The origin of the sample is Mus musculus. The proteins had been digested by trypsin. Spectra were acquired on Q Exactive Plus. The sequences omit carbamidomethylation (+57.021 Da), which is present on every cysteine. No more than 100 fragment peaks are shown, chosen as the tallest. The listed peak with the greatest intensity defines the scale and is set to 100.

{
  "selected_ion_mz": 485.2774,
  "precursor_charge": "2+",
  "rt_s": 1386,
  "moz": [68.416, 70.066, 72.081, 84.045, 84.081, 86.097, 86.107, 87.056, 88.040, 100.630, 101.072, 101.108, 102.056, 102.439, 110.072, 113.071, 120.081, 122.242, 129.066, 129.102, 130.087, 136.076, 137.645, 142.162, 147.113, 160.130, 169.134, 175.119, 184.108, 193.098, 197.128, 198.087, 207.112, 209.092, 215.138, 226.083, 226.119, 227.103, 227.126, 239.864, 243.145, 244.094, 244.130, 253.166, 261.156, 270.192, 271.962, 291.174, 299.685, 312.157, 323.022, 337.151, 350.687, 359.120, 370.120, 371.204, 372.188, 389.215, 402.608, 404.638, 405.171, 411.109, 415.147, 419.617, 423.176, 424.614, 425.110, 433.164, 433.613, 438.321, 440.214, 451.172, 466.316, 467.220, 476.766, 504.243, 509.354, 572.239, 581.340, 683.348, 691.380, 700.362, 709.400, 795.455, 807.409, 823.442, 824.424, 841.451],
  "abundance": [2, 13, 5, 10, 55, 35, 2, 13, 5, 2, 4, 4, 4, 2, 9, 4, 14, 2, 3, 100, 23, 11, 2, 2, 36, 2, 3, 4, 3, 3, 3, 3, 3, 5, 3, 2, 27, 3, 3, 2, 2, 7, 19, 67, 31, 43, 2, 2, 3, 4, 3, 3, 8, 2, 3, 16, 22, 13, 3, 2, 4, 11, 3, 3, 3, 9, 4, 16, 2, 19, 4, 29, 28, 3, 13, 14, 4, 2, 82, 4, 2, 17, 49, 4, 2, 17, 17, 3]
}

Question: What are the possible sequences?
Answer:
1. LRPVN[+0.9840]QNK 0.99

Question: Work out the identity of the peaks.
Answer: 147.113 -> y1 | 261.156 -> y2 | 389.215 -> y3 | 504.243 -> y4 | 700.362 -> y6 | 350.687 -> y6 2+ | 270.192 -> b2 | 466.316 -> b4 | 581.340 -> b5 | 291.174 -> b5 2+ | 709.400 -> b6 | 823.442 -> b7 | 129.102 -> y1-H2O | 130.087 -> y1-NH3 | 243.145 -> y2-H2O | 244.130 -> y2-NH3 | 371.204 -> y3-H2O | 372.188 -> y3-NH3 | 253.166 -> b2-NH3 | 438.321 -> a4 | 476.766 -> p-NH3 2+ | 169.134 -> int(PV-CO) | 197.128 -> int(PV) | 244.094 -> int(N[+0.9840]Q) | 312.157 -> int(PVN[+0.9840]) | 440.214 -> int(PVN[+0.9840]Q) | 70.066 -> P immonium | 72.081 -> V immonium | 84.045 -> Q-NH3 immonium | 84.081 -> K-NH3 immonium | 86.097 -> L/I immonium | 87.056 -> N immonium | 101.072 -> Q immonium | 101.108 -> K immonium

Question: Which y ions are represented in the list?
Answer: y1, y2, y3, y4 and y6.

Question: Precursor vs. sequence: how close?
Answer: Since the calculated m/z is 485.2774, the error works out to -0.1 ppm.

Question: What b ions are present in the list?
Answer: b2, b4, b5, b6 and b7.